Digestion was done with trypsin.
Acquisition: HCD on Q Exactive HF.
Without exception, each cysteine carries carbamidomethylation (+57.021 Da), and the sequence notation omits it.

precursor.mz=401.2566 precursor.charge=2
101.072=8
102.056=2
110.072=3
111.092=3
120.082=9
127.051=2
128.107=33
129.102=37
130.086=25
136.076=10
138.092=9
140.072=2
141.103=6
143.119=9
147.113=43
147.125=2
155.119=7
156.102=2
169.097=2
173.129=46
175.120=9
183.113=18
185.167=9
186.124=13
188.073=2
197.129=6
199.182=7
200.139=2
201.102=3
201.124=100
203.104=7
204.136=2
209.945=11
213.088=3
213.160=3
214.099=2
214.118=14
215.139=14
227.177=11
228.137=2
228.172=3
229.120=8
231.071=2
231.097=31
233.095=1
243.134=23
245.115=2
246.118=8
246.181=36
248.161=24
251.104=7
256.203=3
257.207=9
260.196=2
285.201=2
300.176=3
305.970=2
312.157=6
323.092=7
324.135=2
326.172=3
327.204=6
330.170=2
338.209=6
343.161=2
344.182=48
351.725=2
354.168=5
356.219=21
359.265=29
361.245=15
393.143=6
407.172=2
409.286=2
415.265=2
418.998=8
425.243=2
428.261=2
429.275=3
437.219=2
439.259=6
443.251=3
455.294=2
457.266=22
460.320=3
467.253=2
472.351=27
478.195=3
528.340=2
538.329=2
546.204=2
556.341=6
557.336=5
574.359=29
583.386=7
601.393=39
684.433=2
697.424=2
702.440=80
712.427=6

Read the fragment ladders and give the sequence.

For the precursor at m/z 401.2566 in charge state 2+, the neutral mass is 800.499 Da.

Reading the y ions from the C-terminus, with water plus a proton (19.018) as the start:
y1 147.113: +128.095 = K
y2 246.181: +99.068 = V
y3 359.265: +113.084 = L/I
y4 472.351: +113.086 = L/I
y5 601.393: +129.042 = E
y6 702.440: +101.047 = T
Between the last y ion and the whole peptide (MH+): 99.07 = V

b-ion ladder, read starting at the N-terminus, from a single proton (1.007):
b2 201.124: +200.117 = a gap, perhaps L/I + S, or T + V
b3 330.170: +129.046 = E
b4 443.251: +113.081 = L/I
b5 556.341: +113.090 = L/I
From the end of the b ladder to the whole peptide (MH+, less water): 227.15 = a gap, perhaps A + R, or K + V

We match the spectrum to VTEILVK, calculated mass 800.501 Da. These steps cannot tell L from I.

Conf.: very high
Labelled peaks: 102.056 -> immonium E, 129.102 -> y1-H2O, 130.086 -> y1-NH3, 147.113 -> y1, 173.129 -> a2, 183.113 -> b2-H2O, 185.167 -> LV-CO internal, 199.182 -> IL-CO internal, 201.124 -> b2, 203.104 -> TE-CO internal, 213.088 -> TE-H2O internal, 213.160 -> LV internal, 215.139 -> EI-CO internal, 227.177 -> IL internal, 228.172 -> y2-H2O, 231.097 -> TE internal, 243.134 -> EI internal, 246.181 -> y2, 312.157 -> b3-H2O, 326.172 -> TEI-H2O internal, 330.170 -> b3, 338.209 -> EIL-H2O internal, 344.182 -> TEI internal, 351.725 -> y6^2+, 356.219 -> EIL internal, 359.265 -> y3, 425.243 -> b4-H2O, 443.251 -> b4, 457.266 -> TEIL internal, 472.351 -> y4, 528.340 -> a5, 538.329 -> b5-H2O, 556.341 -> b5, 583.386 -> y5-H2O, 601.393 -> y5, 684.433 -> y6-H2O, 702.440 -> y6